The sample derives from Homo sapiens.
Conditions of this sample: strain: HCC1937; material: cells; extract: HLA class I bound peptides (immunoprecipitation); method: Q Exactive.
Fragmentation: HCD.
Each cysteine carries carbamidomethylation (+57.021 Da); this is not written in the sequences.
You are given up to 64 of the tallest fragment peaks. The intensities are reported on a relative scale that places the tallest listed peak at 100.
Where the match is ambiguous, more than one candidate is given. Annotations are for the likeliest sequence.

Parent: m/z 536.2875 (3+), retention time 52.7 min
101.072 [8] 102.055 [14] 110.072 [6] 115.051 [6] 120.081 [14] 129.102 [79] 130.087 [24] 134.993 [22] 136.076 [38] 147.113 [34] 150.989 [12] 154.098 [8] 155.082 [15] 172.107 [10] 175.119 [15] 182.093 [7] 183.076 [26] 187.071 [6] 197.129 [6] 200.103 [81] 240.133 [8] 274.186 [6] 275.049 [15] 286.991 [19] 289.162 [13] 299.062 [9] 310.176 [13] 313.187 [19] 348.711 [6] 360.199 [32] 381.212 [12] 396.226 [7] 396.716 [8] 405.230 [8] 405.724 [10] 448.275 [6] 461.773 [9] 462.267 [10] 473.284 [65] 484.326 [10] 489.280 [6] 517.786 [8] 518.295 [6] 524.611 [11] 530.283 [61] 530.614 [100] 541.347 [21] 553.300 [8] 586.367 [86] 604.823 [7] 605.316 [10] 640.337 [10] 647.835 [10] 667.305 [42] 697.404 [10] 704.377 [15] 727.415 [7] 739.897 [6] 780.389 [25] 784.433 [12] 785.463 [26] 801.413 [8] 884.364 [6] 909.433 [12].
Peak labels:
147.11	y1 +K
310.18	y2 +Y
381.21	y3 +A
667.31	y6 +GND
780.39	y7 +L
909.43	y8 +E
647.84	y11++ +KEK
704.38	y12++ +L
739.90	y13++ +A
200.10	b2 +QA
313.19	b3 +L
129.10	y1-H2O
130.09	y1-NH3
182.09	b2-H2O
183.08	b2-NH3
553.30	b5-NH3
405.23	b7-H2O++
405.72	b7-NH3++
461.77	b8-H2O++
462.27	b8-NH3++
604.82	b11-H2O++
640.34	b12-H2O++
101.07	a1
172.11	a2
530.28	precursor-H2O+++
530.61	precursor-NH3+++
187.07	int DA
102.06	E immonium
136.08	Y immonium
Leading candidate: QALKEKELGNDAYK [99%]
Intensity explained: 57% | Protein: Stress-induced-phosphoprotein 1 (STIP1, P31948) | Species: Homo sapiens | Measured neutral mass: 1605.841 Da | Stretches of unproven order: K4-K6, G9-D11